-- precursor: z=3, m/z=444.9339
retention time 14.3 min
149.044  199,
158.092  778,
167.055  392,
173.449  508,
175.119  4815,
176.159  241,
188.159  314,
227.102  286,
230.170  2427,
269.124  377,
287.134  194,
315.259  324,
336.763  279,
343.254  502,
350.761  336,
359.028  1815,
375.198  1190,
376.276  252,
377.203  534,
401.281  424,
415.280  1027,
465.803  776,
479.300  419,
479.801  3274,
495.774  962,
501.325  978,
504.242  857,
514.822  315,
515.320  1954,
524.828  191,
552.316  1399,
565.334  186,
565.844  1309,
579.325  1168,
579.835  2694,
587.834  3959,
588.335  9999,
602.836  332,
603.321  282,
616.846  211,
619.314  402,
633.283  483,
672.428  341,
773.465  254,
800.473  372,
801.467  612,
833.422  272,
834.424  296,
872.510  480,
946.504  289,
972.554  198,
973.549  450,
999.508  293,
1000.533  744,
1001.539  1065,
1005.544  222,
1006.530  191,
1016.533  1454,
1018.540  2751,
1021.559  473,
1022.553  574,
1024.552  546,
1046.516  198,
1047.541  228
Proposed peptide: [TMT6plex]-LK[TMT6plex]EEAER
Confidence in the match: very strong, 99%
PTMs: a TMT 6/10/11-plex tag on the N-terminus and a TMT 6/10/11-plex tag on K2; Molecular formula: C52[13C]8H103N13[15N]2O18; Matched intensity: 31%; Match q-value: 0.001; Precursor neutral mass: 1331.780 Da
Peak assignments: 158.09 = y1-17, 175.12 = y1, 230.17 = whole tag, 287.13 = y2-17, 315.26 = a1, 343.25 = b1, 350.76 = b2^2+, 375.20 = y3, 415.28 = b3^2+, 479.80 = b4^2+, 495.77 = y6^2+, 504.24 = y4, 515.32 = b5^2+, 633.28 = y5

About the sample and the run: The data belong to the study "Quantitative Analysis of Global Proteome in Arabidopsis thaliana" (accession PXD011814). The specimen is from Arabidopsis thaliana. Experimental condition: material: seedling. Cleavage enzyme: trypsin. Fragmentation by HCD; spectra measured on Q Exactive.